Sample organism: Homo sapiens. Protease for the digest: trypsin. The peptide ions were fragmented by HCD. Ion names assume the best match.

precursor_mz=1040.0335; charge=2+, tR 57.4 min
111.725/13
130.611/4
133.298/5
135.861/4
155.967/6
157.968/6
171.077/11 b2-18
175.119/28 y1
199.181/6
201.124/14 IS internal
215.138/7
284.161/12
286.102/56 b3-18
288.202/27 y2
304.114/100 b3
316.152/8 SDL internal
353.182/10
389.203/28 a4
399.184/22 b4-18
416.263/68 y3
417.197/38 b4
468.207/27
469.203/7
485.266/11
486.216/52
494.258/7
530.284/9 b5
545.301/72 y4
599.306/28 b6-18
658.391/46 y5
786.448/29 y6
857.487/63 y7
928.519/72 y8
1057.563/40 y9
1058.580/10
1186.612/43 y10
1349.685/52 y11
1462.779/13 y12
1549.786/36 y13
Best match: TSDLISLYEEAAQIEQLR, 99%
Modifications: none
Theoretical neutral mass: 2078.0532 Da
Precursor error: -0.3 ppm
Share of listed intensity explained: 83%
Backbone bonds with an ion: 15 of 17
Source protein: Tetratricopeptide repeat protein 23-like (TTC23L, Q6PF05)
Position in protein: 251-268
Residues the ladder does not order: T1-D3